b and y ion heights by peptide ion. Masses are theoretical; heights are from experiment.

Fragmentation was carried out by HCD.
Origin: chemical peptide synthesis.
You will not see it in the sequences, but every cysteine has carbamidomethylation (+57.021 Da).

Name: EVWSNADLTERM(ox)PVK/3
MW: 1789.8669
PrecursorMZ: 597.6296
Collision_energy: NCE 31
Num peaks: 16
147.113 25 y1
229.118 13 b2
246.181 2 y2
323.689 2 y5^2
343.234 10 y3
438.734 3 y7^2
495.276 14 y8^2
552.790 9 y9^2
588.308 28 y10^2
645.330 38 y11^2
688.846 100 y12^2
775.413 5 y6
781.885 65 y13^2
876.461 6 y7
989.545 6 y8
1104.572 3 y9

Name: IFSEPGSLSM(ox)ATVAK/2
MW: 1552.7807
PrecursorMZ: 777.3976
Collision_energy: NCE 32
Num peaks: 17
147.113 12 y1
218.150 10 y2
261.160 56 b2
317.218 4 y3
348.192 26 b3
418.266 5 y4
477.234 4 b4
489.303 7 y5
539.284 76 y11^2
636.339 5 y6
723.371 19 y7
836.455 7 y8
923.487 7 y9
980.508 14 y10
1077.561 100 y11
1206.604 5 y12
1293.635 23 y13

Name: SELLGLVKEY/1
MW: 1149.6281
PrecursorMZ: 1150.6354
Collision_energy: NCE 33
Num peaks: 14
217.082 33 b2
311.124 5 y2
330.166 68 b3
439.219 90 y3
443.250 16 b4
500.271 100 b5
538.287 39 y4
613.356 76 b6
651.371 8 y5
708.393 28 y6
712.424 26 b7
821.477 12 y7
934.561 11 y8
969.562 78 b9

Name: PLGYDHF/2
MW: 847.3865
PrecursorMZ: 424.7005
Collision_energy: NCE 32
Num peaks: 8
166.086 78 y1
211.144 35 b2
268.166 8 b3
303.145 100 y2
418.172 38 y3
546.256 29 b5
638.257 98 y5
751.341 79 y6

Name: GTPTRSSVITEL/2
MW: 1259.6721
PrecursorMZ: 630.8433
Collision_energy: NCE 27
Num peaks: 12
132.102 14 y1
159.076 10 b2
261.145 16 y2
362.192 32 y3
500.775 16 b10^2
551.809 38 y10^2
565.296 16 b11^2
786.410 40 b8
899.495 100 b9
1000.542 48 b10
1102.610 18 y10
1129.585 20 b11

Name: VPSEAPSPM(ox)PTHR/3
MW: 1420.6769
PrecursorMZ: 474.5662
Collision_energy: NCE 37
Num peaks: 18
175.119 16 y1
197.128 5 b2
255.643 6 y4^2
284.160 1 b3
312.178 6 y2
329.160 2 y5^2
377.687 18 y6^2
413.226 7 y3
421.203 2 y7^2
469.729 4 y8^2
484.240 15 b5
510.278 100 y4
581.293 9 b6
657.314 6 y5
668.325 15 b7
754.366 8 y6
841.398 2 y7
938.451 5 y8

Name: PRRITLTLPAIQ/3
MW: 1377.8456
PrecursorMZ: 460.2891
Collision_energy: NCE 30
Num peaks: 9
147.076 37 y1
260.160 4 y2
419.767 2 b7^2
476.309 15 b8^2
524.835 14 b9^2
560.353 100 b10^2
616.896 22 b11^2
951.610 1 b8
1119.700 4 b10